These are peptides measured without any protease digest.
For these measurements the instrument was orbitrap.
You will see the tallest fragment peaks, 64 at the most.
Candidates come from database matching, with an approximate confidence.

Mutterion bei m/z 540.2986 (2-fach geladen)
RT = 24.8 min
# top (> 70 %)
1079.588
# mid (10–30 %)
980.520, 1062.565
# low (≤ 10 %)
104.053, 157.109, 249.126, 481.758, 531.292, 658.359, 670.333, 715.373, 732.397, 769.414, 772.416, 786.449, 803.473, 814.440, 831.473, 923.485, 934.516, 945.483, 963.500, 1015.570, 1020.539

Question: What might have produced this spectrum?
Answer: RPRHQGVMV
Match confidence: 0.99
Alternatives: none

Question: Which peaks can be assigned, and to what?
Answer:
m/z 104.053: imm. M
m/z 249.126: y2
m/z 481.758: b8²⁺
m/z 531.292: precursor-H2O²⁺
m/z 658.359: b5-NH3
m/z 670.333: y6
m/z 715.373: b6-NH3
m/z 732.397: b6
m/z 803.473: a7
m/z 814.440: b7-NH3
m/z 831.473: b7
m/z 923.485: y8
m/z 945.483: b8-NH3
m/z 1079.588: precursor